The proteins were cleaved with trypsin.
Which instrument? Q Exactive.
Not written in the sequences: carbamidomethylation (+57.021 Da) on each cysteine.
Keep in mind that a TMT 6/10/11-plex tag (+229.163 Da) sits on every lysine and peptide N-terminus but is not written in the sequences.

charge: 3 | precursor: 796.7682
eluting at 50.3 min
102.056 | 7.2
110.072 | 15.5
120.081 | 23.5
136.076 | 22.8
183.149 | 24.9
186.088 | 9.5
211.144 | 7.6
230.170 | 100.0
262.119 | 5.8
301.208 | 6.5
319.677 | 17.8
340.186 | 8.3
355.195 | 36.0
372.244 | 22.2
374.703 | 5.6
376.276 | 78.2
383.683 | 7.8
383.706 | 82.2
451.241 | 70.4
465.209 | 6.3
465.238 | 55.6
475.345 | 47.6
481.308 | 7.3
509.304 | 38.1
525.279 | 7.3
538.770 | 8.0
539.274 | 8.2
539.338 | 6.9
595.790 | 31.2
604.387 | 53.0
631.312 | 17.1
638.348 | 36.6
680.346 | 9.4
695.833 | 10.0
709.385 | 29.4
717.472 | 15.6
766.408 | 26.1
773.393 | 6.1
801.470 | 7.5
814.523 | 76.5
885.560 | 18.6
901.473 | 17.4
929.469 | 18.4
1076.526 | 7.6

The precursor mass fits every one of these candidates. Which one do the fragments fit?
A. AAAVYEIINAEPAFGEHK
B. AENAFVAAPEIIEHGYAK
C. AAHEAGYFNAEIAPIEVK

Answer C: AAHEAGYFNAEIAPIEVK. How many b and y ions match? 3 for A, 2 for B and 21 for C.

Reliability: 99%
Peak assignments: 230.170 [tag ion] | 383.706 [b(6)^2] | 376.276 [y(1)] | 814.523 [y(5)] | 465.238 [b(7)^2] | 604.387 [y(3)] | 475.345 [y(2)] | 509.304 [b(3)] | 638.348 [b(4)] | 355.195 [b(5)^2] | 595.790 [b(9)^2] | 709.385 [b(5)] | 766.408 [b(6)] | 183.149 [int. PI-28] | 120.081 [imm F] | 136.076 [imm Y] | 372.244 [b(2)] | 885.560 [y(6)] | 929.469 [b(7)] | 319.677 [b(4)^2] | 901.473 [a(7)] | 631.312 [b(10)^2] | 717.472 [y(4)] | 110.072 [imm H] | 695.833 [b(11)^2] | 186.088 [int. NA] | 340.186 [int. PIE] | 539.274 [b(8)^2 13C] | 538.770 [b(8)^2] | 211.144 [int. PI] | 481.308 [a(3)] | 102.056 [imm E] | 301.208 [b(1)] | 262.119 [int. FN] | 374.703 [b(6)-18^2]